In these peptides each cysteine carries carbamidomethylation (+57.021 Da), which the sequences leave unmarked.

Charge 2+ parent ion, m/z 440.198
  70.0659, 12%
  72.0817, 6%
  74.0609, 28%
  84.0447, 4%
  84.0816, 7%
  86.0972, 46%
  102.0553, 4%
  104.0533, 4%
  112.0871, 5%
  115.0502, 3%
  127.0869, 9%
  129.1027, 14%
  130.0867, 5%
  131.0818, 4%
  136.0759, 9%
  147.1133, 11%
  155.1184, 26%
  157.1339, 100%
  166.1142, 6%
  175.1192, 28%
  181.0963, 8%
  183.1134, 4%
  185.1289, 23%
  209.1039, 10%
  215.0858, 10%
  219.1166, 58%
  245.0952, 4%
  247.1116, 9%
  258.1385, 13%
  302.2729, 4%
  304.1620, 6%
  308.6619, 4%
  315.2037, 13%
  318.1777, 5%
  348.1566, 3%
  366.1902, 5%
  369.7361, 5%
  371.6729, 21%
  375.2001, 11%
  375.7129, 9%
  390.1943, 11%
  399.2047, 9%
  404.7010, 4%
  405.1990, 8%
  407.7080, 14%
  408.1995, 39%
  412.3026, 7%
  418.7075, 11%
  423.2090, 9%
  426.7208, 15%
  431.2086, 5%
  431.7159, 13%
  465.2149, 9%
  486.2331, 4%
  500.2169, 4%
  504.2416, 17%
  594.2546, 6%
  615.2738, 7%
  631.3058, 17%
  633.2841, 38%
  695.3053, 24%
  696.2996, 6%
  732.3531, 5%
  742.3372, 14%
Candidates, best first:
  M(ox)VEEAER - 0.99
Modifications: oxidation on M1
Formula: C34H58N10O15S
Calculated monoisotopic mass: 878.3804 Da
Intensity explained: 30%
Bond coverage: 6 of 6
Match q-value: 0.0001
Protein: Molecular chaperones HSP70/HSC70, HSP70 superfamily (HSP, D8LI58)
Position in protein: 569-575
Organism: Ectocarpus siliculosus
Neutral mass: 878.381 Da
Annotated peaks: y1 at 175.1192, y2 at 304.1620, y3 at 375.2001, y4 at 504.2416, y5 at 633.2841, y6 at 732.3531, b2 at 247.1116, y4-H2O at 486.2331, y5-H2O at 615.2738, b2-CH4SO at 183.1134, a2 at 219.1166, a3 at 348.1566, precursor-CH4SO++ at 408.1995, immonium V at 72.0817, immonium E-H2O at 84.0447, immonium E at 102.0553, immonium M at 104.0533, immonium R-NH3 at 112.0871

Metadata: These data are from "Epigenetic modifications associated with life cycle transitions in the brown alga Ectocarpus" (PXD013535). The sample was obtained from Ectocarpus siliculosus. Recorded for this sample: strain: Ec32; material: histones from isolated nuclei; extract: acid-extracted histones, SDS-PAGE gel band, protease digest. Proteins were subjected to digestion with trypsin. The instrument in this experiment was Q Exactive HF-X; ions were fragmented by HCD.